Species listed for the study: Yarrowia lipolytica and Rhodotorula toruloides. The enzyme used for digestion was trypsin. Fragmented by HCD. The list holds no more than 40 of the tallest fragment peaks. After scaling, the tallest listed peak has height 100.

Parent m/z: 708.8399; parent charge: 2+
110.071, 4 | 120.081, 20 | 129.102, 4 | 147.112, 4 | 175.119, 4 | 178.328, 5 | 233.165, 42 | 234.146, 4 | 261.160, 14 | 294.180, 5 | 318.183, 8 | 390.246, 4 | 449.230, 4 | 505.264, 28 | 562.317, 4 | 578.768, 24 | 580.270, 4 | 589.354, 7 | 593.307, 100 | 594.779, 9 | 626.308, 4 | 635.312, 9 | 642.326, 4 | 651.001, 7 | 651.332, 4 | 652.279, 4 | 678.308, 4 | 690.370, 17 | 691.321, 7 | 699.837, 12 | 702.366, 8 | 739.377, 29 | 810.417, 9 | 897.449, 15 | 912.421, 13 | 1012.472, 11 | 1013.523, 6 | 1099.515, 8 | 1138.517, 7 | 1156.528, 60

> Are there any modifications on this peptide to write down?
No modifications to list.

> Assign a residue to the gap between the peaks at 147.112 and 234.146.
That is a gap of 87.034, so it matches serine (S) (residue mass 87.032).

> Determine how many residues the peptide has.
The peptide has 14 residues.

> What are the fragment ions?
147.112 y(1) +K, 234.146 y(2) +S, 505.264 y(5) +PSS, 642.326 y(6) +H, 739.377 y(7) +P, 810.417 y(8) +A, 897.449 y(9) +S, 449.230 y(9)++, 1012.472 y(10) +D, 1099.515 y(11) +S, 1156.528 y(12) +G, 578.768 y(12)++, 635.312 y(13)++ +L, 261.160 b(2) +FL, 318.183 b(3) +G, 678.308 b(7), 912.421 b(9) +PH, 129.102 y(1)-H2O, 1138.517 y(12)-H2O, 626.308 y(13)-H2O++, 233.165 a(2), 699.837 prec-H2O++, 110.071 H immonium, 120.081 F immonium

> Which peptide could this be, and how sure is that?
FLGSDSAPHPSSSK
Assignment confidence: 99%

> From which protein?
BY PROTMAP: gi|472587012|gb|EMS24511.1| dihydroorotase [Rhodosporidium toruloides NP11] gi|647394803|emb|CDR36037.1| RHTO0S01e12794g1_1 [Rhodosporidium toruloides] (FGENESH: predicted gene_2.338, A0A0K3C8W9, Rhodotorula toruloides), residues 280 to 293; number of other genes with the same peptide: 3.

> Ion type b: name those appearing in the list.
b2, b3, b7 and b9.

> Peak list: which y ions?
y1, y2, y5, y6, y7, y8, y9, y10, y11, y12 and y13.

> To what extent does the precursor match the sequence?
Since the calculated m/z is 708.8413, the error works out to -2.0 ppm.